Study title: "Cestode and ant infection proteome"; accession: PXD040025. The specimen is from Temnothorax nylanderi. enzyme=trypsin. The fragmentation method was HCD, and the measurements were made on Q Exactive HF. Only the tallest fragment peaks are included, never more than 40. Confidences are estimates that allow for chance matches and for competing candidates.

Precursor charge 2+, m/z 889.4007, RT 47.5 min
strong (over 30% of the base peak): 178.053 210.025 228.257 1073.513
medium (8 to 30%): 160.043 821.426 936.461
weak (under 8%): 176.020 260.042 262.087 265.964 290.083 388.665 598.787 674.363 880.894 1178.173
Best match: C(cam)ETSNIHDFSAGVANR [probable, 90%]
PTMs: carbamidomethylation on C1
Formula: C72H112N24O27S
Calculated monoisotopic mass: 1776.7849 Da
Precursor error: +1.1 ppm
Share of listed intensity explained: 28%
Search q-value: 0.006
Measured neutral mass: 1776.787 Da
Order not shown by the fragments: C1-E2, T3-I6, S10-R16
Peak assignments:
mz,ion
262.087,a2
290.083,b2
674.363,y7
821.426,y8
880.894,precursor-17^2
936.461,y9
1073.513,y10